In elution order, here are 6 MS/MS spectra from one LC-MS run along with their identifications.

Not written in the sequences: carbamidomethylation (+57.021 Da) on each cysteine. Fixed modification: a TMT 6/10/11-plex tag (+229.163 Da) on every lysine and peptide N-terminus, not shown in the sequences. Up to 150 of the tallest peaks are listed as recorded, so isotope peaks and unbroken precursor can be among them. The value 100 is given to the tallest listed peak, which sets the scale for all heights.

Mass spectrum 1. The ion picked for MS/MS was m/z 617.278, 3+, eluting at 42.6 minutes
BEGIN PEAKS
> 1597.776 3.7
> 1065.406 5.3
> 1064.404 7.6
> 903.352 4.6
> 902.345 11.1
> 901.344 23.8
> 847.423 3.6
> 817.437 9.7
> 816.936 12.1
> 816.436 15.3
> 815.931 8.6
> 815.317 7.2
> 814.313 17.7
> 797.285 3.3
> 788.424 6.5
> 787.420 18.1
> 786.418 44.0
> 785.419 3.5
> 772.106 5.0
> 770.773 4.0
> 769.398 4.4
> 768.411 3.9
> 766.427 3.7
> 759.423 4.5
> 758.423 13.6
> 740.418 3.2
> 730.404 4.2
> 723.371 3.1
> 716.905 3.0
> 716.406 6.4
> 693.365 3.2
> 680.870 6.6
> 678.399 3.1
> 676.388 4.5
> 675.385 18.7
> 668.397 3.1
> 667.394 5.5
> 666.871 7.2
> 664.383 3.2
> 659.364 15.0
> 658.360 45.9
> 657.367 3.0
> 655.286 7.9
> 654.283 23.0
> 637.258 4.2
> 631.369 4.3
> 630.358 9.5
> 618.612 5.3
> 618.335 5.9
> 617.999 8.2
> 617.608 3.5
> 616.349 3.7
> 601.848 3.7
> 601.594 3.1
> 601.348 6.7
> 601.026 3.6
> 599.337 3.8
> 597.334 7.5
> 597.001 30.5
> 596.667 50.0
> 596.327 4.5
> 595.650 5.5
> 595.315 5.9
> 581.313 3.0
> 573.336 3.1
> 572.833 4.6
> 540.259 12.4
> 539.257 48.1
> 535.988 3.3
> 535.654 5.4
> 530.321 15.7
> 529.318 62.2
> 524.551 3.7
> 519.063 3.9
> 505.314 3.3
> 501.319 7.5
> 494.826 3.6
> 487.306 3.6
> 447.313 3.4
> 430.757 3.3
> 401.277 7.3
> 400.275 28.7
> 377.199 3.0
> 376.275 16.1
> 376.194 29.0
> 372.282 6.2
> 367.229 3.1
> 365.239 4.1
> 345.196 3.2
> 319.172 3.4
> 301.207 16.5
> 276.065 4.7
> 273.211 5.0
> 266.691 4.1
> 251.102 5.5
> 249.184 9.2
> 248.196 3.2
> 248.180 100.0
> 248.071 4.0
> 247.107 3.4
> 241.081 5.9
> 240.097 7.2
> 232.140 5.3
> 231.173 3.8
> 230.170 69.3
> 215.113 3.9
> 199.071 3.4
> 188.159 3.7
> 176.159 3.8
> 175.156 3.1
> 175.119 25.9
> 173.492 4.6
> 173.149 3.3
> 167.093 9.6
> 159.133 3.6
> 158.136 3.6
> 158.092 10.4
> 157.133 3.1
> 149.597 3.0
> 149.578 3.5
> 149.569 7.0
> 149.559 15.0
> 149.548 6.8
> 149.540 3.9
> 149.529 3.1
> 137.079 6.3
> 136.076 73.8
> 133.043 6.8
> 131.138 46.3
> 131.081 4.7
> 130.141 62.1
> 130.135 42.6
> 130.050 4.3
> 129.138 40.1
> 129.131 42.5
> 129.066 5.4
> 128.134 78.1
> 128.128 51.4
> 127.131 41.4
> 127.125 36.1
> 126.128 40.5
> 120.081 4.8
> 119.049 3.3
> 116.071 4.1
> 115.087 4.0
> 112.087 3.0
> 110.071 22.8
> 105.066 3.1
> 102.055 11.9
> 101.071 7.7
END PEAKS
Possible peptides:
1. AVEEQYSCDYGSGR [0.99]
Mods: only the fixed ones | Formula: C74[13C]4H117N20[15N]O29S | Bond coverage: 13 of 13 | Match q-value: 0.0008
Marked peaks:
- 175.119: y1
- 232.140: y2
- 319.172: y3
- 376.194: y4
- 539.257: y5
- 654.283: y6
- 814.313: y7
- 901.344: y8
- 1064.404: y9
- 301.207: b1
- 400.275: b2
- 529.318: b3
- 658.360: b4
- 786.418: b5
- 158.092: y1-NH3
- 215.113: y2-NH3
- 637.258: y6-NH3
- 797.285: y7-NH3
- 768.411: b5-H2O
- 769.398: b5-NH3
- 273.211: a1
- 372.282: a2
- 501.319: a3
- 758.423: a5
- 248.071: internal-SC
- 251.102: internal-YS
- 276.065: internal-CD
- 101.071: immonium Q
- 102.055: immonium E
- 112.087: immonium R-NH3
- 133.043: immonium C(cam)
- 136.076: immonium Y
- 230.170: cleaved tag
- 126.128: reporter ion
- 127.125: reporter ion
- 127.131: reporter ion
- 128.128: reporter ion
- 128.134: reporter ion
- 129.131: reporter ion
- 129.138: reporter ion
- 130.135: reporter ion
- 130.141: reporter ion
- 131.138: reporter ion
- 137.079: immonium Y isotope
- 231.173: cleaved tag isotope
- 377.199: y4 isotope
- 401.277: b2 isotope
- 530.321: b3 isotope
- 540.259: y5 isotope
- 655.286: y6 isotope
- 659.364: b4 isotope
- 759.423: a5 isotope
- 787.420: b5 isotope
- 788.424: b5 2nd isotope
- 815.317: y7 isotope
- 902.345: y8 isotope
- 903.352: y8 2nd isotope
- 1065.406: y9 isotope

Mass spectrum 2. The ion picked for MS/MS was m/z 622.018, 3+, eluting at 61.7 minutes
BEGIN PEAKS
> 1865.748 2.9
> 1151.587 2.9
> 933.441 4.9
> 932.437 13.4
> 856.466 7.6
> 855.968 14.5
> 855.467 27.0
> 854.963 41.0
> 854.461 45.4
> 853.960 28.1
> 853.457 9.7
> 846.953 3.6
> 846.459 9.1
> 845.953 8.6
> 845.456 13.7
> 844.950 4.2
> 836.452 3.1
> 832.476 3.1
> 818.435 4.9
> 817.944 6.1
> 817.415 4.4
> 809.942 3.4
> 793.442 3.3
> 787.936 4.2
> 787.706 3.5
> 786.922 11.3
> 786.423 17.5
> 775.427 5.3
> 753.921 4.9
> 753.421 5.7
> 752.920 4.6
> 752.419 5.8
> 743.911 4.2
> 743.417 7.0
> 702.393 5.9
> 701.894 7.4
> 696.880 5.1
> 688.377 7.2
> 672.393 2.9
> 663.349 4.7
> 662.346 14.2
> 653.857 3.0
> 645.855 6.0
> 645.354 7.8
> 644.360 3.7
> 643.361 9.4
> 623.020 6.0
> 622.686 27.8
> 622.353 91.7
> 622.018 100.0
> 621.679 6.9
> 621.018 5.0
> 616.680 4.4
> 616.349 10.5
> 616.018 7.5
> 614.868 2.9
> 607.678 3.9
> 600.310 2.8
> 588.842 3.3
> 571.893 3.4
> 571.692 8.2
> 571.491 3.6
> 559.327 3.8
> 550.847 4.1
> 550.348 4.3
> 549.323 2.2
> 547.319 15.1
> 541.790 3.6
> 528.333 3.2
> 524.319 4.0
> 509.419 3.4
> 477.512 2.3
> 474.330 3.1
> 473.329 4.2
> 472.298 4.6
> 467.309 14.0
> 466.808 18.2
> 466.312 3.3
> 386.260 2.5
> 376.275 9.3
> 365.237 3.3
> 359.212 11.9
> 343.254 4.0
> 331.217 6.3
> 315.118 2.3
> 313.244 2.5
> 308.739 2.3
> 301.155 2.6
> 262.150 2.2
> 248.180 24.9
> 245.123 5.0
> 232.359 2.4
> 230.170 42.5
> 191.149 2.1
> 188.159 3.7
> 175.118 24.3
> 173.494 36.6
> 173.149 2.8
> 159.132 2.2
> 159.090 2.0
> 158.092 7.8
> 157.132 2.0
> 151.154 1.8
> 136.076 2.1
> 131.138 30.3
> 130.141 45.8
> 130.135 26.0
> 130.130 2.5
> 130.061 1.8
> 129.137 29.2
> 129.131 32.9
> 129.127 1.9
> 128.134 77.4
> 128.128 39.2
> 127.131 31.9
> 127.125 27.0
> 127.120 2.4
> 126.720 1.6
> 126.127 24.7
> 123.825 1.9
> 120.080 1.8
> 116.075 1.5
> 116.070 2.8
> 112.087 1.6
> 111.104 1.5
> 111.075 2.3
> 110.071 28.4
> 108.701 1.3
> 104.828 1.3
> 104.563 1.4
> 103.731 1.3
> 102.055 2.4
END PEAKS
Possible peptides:
1. ELSEEDKLTVSR [0.99]
Mods: only the fixed ones | Formula: C74[13C]8H140N18[15N]2O28 | Bond coverage: 11 of 11 | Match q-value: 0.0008
Marked peaks:
- 175.118: y1
- 262.150: y2
- 466.808: y6++
- 524.319: y7++
- 588.842: y8++
- 696.880: y10++
- 359.212: b1
- 472.298: b2
- 559.327: b3
- 688.377: b4
- 817.415: b5
- 932.437: b6
- 645.354: b7++
- 701.894: b8++
- 752.419: b9++
- 158.092: y1-NH3
- 245.123: y2-NH3
- 743.417: b9-H2O++
- 793.442: b10-NH3++
- 836.452: b11-H2O++
- 331.217: a1
- 616.018: parent-H2O+++
- 616.349: parent-NH3+++
- 622.018: parent+++
- 102.055: immonium E
- 112.087: immonium R-NH3
- 230.170: cleaved tag
- 126.127: reporter ion
- 127.120: reporter ion
- 127.125: reporter ion
- 127.131: reporter ion
- 128.128: reporter ion
- 128.134: reporter ion
- 129.127: reporter ion
- 129.131: reporter ion
- 129.137: reporter ion
- 130.130: reporter ion
- 130.135: reporter ion
- 130.141: reporter ion
- 131.138: reporter ion
- 467.309: y6++ isotope
- 616.680: parent-NH3+++ isotope
- 622.353: parent+++ isotope
- 622.686: parent+++ 2nd isotope
- 623.020: parent+++ 3rd isotope
- 645.855: b7++ isotope
- 702.393: b8++ isotope
- 752.920: b9++ isotope
- 753.421: b9++ 2nd isotope
- 753.921: b9++ 3rd isotope
- 933.441: b6 isotope

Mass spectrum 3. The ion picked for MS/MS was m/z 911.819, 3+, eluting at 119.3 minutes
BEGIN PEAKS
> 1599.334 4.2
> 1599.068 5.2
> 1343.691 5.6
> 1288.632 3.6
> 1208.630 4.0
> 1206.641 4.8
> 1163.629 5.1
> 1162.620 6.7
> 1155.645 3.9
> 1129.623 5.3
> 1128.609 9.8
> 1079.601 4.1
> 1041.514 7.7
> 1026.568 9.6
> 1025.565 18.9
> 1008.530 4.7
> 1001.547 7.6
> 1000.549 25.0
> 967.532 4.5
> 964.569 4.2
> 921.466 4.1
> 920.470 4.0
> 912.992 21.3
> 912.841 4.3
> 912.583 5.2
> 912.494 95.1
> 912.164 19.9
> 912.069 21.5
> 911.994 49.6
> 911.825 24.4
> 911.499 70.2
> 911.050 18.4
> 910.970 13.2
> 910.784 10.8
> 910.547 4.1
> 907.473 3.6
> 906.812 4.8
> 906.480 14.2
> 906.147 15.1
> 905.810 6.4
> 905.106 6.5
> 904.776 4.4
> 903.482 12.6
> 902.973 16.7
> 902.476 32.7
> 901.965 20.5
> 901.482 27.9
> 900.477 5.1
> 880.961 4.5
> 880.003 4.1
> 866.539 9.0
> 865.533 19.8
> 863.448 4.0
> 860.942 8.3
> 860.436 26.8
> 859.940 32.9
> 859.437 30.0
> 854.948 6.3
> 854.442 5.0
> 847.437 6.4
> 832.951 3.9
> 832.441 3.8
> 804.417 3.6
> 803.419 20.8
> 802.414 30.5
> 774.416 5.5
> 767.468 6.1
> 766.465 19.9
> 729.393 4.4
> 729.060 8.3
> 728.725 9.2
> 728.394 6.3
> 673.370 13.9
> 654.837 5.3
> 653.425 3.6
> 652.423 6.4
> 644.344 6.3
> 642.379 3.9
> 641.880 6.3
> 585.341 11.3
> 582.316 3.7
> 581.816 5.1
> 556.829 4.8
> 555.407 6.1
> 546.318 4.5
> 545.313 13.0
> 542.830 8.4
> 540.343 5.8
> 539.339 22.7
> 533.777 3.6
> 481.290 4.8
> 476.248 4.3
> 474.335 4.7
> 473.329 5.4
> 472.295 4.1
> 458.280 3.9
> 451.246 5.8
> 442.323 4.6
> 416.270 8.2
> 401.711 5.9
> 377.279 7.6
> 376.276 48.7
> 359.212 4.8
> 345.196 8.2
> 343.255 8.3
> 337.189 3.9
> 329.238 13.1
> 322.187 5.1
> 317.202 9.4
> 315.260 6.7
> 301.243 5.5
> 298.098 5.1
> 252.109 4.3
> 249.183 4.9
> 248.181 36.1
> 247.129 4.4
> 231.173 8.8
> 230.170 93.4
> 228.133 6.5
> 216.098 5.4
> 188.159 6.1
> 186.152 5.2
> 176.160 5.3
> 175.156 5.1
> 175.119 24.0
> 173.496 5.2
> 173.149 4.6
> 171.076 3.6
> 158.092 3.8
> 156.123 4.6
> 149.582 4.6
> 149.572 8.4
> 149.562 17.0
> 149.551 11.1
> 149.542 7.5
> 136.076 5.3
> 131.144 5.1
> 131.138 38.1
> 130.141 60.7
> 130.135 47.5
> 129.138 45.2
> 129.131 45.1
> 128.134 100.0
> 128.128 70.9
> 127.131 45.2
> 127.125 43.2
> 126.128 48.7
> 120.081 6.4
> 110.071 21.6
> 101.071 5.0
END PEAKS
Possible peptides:
1. SVEQEVVQSQLNHCVNLYK at M+1 [0.99]
Mods: only the fixed ones | Formula: C113[13C]8H196N30[15N]2O37S | Bond coverage: 16 of 18 | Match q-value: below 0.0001
Marked peaks:
- 376.276: y1
- 539.339: y2
- 652.423: y3
- 766.465: y4
- 865.533: y5
- 1025.565: y6
- 1162.620: y7
- 581.816: y7++
- 1208.630: y18++
- 317.202: b1
- 416.270: b2
- 545.313: b3
- 673.370: b4
- 802.414: b5
- 901.482: b6
- 1000.549: b7
- 1128.609: b8
- 1343.691: b10
- 854.442: b13++
- 1008.530: y6-NH3
- 774.416: a5
- 905.810: parent-NH3+++
- 101.071: immonium Q
- 110.071: immonium H
- 136.076: immonium Y
- 230.170: cleaved tag
- 126.128: reporter ion
- 127.125: reporter ion
- 127.131: reporter ion
- 128.128: reporter ion
- 128.134: reporter ion
- 129.131: reporter ion
- 129.138: reporter ion
- 130.135: reporter ion
- 130.141: reporter ion
- 131.138: reporter ion
- 131.144: reporter ion
- 231.173: cleaved tag isotope
- 377.279: y1 isotope
- 540.343: y2 isotope
- 546.318: b3 isotope
- 582.316: y7++ isotope
- 653.425: y3 isotope
- 767.468: y4 isotope
- 803.419: b5 isotope
- 804.417: b5 2nd isotope
- 854.948: b13++ isotope
- 866.539: y5 isotope
- 906.147: parent-NH3+++ isotope
- 906.480: parent-NH3+++ 2nd isotope
- 906.812: parent-NH3+++ 3rd isotope
- 1001.547: b7 isotope
- 1026.568: y6 isotope
- 1163.629: y7 isotope

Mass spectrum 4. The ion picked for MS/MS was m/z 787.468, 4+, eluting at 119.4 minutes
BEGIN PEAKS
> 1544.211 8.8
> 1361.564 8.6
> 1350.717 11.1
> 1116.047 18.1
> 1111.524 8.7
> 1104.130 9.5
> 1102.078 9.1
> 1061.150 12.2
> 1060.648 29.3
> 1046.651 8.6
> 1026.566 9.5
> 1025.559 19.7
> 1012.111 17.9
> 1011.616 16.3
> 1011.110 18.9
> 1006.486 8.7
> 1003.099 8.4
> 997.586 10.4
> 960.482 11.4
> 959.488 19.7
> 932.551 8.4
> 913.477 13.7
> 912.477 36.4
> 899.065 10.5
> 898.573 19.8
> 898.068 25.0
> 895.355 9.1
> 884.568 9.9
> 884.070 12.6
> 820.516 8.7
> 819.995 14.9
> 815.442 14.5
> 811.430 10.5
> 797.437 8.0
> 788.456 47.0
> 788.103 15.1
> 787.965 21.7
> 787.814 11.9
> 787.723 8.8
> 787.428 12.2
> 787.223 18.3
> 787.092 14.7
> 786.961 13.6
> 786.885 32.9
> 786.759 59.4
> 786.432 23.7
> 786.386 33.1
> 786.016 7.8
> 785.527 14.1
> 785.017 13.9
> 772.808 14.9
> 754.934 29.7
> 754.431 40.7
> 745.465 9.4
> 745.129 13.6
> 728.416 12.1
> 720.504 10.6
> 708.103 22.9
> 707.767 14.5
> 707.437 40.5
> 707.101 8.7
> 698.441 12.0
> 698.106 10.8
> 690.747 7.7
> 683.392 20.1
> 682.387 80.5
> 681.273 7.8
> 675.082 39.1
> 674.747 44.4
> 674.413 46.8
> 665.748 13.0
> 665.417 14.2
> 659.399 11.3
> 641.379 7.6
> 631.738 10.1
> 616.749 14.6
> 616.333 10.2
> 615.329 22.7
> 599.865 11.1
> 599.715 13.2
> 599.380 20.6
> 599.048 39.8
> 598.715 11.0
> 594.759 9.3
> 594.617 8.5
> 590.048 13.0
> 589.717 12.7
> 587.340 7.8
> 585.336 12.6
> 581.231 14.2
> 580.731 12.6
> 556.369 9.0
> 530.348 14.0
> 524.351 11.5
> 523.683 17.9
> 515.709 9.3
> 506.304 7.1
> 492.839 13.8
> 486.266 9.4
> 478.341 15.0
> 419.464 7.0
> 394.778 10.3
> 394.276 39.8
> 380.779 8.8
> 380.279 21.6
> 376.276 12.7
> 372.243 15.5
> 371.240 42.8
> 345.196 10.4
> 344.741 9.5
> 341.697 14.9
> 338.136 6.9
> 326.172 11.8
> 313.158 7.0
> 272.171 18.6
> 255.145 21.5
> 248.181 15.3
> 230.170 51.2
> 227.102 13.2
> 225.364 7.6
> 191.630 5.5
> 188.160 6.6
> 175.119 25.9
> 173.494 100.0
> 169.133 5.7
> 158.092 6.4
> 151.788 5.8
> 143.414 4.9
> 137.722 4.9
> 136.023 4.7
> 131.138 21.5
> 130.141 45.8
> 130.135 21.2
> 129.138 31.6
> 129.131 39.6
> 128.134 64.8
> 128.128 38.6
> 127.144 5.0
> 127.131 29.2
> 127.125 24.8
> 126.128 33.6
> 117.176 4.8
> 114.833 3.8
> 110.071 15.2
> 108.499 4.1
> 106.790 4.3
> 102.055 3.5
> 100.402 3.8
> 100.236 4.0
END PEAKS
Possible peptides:
1. TKVPVVKEPEPEVITEPVDVPR at M+2 [0.99]
Mods: only the fixed ones | Formula: C135[13C]12H245N30[15N]3O41 | Bond coverage: 16 of 21 | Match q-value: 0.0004
Marked peaks:
- 175.119: y1
- 272.171: y2
- 371.240: y3
- 486.266: y4
- 585.336: y5
- 682.387: y6
- 341.697: y6++
- 811.430: y7
- 912.477: y8
- 1025.559: y9
- 1350.717: y12
- 754.431: y18+++
- 344.741: b2++
- 394.276: b3++
- 720.504: b7++
- 785.017: b8++
- 523.683: b8+++
- 898.068: b10++
- 599.048: b10+++
- 1011.110: b12++
- 674.413: b12+++
- 1060.648: b13++
- 707.437: b13+++
- 745.129: b14+++
- 158.092: y1-NH3
- 255.145: y2-NH3
- 786.961: parent++++
- 227.102: internal-EP
- 326.172: internal-PEV
- 102.055: immonium E
- 230.170: cleaved tag
- 126.128: reporter ion
- 127.125: reporter ion
- 127.131: reporter ion
- 128.128: reporter ion
- 128.134: reporter ion
- 129.131: reporter ion
- 129.138: reporter ion
- 130.135: reporter ion
- 130.141: reporter ion
- 131.138: reporter ion
- 372.243: y3 isotope
- 394.778: b3++ isotope
- 599.380: b10+++ isotope
- 599.715: b10+++ 2nd isotope
- 674.747: b12+++ isotope
- 675.082: b12+++ 2nd isotope
- 683.392: y6 isotope
- 707.767: b13+++ isotope
- 708.103: b13+++ 2nd isotope
- 745.465: b14+++ isotope
- 898.573: b10++ isotope
- 913.477: y8 isotope
- 1011.616: b12++ isotope
- 1012.111: b12++ 2nd isotope
- 1026.566: y9 isotope
- 1061.150: b13++ isotope

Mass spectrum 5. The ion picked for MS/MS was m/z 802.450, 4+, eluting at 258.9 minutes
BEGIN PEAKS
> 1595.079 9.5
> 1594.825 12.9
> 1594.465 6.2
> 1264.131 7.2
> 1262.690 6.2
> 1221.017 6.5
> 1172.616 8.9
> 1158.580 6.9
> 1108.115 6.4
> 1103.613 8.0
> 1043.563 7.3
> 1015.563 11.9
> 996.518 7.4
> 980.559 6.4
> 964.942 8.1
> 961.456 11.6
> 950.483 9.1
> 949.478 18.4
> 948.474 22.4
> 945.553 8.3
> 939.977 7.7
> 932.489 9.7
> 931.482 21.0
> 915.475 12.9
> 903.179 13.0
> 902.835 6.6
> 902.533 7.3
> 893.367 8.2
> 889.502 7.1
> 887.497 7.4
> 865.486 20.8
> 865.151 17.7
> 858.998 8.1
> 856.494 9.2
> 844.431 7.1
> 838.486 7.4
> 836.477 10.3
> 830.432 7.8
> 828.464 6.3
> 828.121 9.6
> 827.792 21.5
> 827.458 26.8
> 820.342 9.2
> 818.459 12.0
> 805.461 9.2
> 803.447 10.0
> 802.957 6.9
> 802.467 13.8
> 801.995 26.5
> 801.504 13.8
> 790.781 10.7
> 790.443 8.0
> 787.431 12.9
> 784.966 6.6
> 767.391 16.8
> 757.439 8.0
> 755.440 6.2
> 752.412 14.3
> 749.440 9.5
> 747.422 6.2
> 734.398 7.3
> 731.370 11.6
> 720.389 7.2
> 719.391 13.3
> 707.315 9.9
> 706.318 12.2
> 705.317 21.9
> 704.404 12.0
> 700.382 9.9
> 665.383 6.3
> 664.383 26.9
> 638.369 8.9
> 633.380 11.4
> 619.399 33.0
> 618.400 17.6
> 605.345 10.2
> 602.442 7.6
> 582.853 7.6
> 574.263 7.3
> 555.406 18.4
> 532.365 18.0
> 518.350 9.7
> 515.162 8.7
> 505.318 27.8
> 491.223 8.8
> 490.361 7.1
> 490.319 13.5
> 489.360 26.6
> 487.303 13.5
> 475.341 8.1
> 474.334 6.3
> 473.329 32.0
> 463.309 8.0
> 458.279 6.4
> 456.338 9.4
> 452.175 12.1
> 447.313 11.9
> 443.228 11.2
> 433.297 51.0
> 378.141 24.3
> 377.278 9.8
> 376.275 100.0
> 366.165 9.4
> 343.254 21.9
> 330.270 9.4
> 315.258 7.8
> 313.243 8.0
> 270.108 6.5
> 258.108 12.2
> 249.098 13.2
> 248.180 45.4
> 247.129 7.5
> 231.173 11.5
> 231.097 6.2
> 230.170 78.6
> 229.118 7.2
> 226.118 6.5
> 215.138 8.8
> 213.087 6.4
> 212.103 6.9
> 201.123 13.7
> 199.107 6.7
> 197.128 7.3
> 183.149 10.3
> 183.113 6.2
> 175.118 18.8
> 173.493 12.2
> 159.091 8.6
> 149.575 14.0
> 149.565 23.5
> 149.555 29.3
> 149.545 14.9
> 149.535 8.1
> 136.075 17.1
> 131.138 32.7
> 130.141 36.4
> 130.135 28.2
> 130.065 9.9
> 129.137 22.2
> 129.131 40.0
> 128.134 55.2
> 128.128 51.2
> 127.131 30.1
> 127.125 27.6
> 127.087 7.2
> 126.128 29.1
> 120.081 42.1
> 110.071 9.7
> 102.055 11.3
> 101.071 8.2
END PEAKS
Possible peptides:
1. IDNQSQPLGNKVEM(+15.99)EIVSMLEK at M+1 [0.85]
Mods: oxidation on M14 | Formula: C130[13C]12H240N31[15N]3O44S2 | Bond coverage: 10 of 21 | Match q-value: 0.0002
Marked peaks:
- 376.275: y1
- 505.318: y2
- 618.400: y3
- 749.440: y4
- 836.477: y5
- 343.254: b1
- 458.279: b2
- 700.382: b4
- 915.475: b6
- 827.458: b11++
- 487.303: y2-H2O
- 818.459: y5-H2O
- 315.258: a1
- 101.071: immonium Q
- 102.055: immonium E
- 230.170: cleaved tag
- 126.128: reporter ion
- 127.125: reporter ion
- 127.131: reporter ion
- 128.128: reporter ion
- 128.134: reporter ion
- 129.131: reporter ion
- 129.137: reporter ion
- 130.135: reporter ion
- 130.141: reporter ion
- 131.138: reporter ion
- 231.173: cleaved tag isotope
- 377.278: y1 isotope
- 619.399: y3 isotope

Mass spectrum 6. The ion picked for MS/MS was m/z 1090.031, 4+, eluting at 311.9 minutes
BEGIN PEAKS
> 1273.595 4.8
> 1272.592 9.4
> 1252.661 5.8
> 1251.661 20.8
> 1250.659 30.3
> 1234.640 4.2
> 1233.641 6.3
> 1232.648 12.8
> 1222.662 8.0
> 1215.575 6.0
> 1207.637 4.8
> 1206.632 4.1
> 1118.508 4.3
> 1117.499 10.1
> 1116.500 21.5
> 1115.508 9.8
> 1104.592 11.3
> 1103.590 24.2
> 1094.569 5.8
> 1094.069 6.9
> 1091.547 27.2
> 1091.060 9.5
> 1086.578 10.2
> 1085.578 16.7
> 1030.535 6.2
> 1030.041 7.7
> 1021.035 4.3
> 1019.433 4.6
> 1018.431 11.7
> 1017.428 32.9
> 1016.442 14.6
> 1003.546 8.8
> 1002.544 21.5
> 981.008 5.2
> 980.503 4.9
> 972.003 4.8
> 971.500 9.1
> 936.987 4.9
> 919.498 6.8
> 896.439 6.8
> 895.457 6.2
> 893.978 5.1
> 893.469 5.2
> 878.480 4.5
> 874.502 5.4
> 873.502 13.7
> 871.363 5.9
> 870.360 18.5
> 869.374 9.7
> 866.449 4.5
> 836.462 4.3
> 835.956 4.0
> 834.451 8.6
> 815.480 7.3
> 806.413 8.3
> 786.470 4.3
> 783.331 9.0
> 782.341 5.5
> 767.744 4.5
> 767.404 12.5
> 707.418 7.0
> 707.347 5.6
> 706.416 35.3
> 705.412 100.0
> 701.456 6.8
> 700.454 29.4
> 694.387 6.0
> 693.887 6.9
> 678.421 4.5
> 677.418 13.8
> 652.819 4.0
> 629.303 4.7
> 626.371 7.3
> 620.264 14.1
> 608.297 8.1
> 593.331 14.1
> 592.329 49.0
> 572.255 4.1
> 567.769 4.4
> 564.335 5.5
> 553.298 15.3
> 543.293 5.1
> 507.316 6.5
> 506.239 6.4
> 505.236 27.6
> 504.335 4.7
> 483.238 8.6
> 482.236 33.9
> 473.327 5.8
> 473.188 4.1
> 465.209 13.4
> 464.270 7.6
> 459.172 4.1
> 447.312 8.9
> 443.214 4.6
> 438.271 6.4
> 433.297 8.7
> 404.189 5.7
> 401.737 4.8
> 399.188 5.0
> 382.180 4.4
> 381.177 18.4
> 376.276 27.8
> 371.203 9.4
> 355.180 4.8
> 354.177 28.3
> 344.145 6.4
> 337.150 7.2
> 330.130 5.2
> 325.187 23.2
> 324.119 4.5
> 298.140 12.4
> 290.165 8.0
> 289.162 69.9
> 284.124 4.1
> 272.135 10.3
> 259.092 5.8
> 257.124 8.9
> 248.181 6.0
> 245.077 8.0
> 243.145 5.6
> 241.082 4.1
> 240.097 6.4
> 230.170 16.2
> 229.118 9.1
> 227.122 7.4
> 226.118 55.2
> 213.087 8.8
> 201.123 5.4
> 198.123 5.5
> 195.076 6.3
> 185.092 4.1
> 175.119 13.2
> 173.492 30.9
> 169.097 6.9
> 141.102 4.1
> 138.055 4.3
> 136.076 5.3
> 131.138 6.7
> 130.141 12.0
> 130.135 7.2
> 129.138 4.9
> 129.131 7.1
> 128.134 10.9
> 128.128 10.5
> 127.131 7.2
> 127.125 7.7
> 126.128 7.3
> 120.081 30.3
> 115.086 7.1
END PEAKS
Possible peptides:
1. SFQLPAETFPQQQPQVIDVDEVEETGVVFSYN(+0.98)TDNR [0.98]
Mods: deamidation on N32 | Formula: C190[13C]4H291N46[15N]O67 | Bond coverage: 18 of 35 | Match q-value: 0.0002
Marked peaks:
- 175.119: y1
- 289.162: y2
- 404.189: y3
- 505.236: y4
- 620.264: y5
- 783.331: y6
- 870.360: y7
- 1017.428: y8
- 1116.500: y9
- 1215.575: y10
- 1272.592: y11
- 464.270: b2
- 592.329: b3
- 705.412: b4
- 873.502: b6
- 1002.544: b7
- 1103.590: b8
- 1250.659: b9
- 272.135: y2-NH3
- 1085.578: b8-H2O
- 1232.648: b9-H2O
- 564.335: a3
- 677.418: a4
- 1222.662: a9
- 141.102: internal-PA-CO
- 169.097: internal-PA
- 198.123: internal-PQ-CO
- 201.123: internal-ID-CO
- 226.118: internal-PQ
- 229.118: internal-ID
- 241.082: internal-EE-H2O
- 245.077: internal-DE
- 257.124: internal-QQ
- 259.092: internal-EE
- 298.140: internal-PAE
- 325.187: internal-PQV
- 330.130: internal-DVD
- 344.145: internal-VDE
- 354.177: internal-PQQ
- 399.188: internal-PAET
- 438.271: internal-PQVI
- 443.214: internal-IDVD
- 459.172: internal-DVDE
- 473.188: internal-DEVE
- 482.236: internal-PQQQ
- 553.298: internal-PQVID
- 707.347: internal-PQQQPQ
- 120.081: immonium F
- 136.076: immonium Y
- 230.170: cleaved tag
- 126.128: reporter ion
- 127.125: reporter ion
- 127.131: reporter ion
- 128.128: reporter ion
- 128.134: reporter ion
- 129.131: reporter ion
- 129.138: reporter ion
- 130.135: reporter ion
- 130.141: reporter ion
- 131.138: reporter ion
- 227.122: internal-PQ isotope
- 290.165: y2 isotope
- 355.180: internal-PQQ isotope
- 483.238: internal-PQQQ isotope
- 506.239: y4 isotope
- 593.331: b3 isotope
- 678.421: a4 isotope
- 706.416: b4 isotope
- 707.418: b4 2nd isotope
- 871.363: y7 isotope
- 874.502: b6 isotope
- 1003.546: b7 isotope
- 1018.431: y8 isotope
- 1019.433: y8 2nd isotope
- 1086.578: b8-H2O isotope
- 1104.592: b8 isotope
- 1117.499: y9 isotope
- 1118.508: y9 2nd isotope
- 1233.641: b9-H2O isotope
- 1234.640: b9-H2O 2nd isotope
- 1251.661: b9 isotope
- 1252.661: b9 2nd isotope
- 1273.595: y11 isotope

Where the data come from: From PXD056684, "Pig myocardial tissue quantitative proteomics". Taxonomy: Sus scrofa domesticus. Proteins were subjected to digestion with trypsin. Fragment spectra were generated by HCD and measured on Orbitrap Fusion.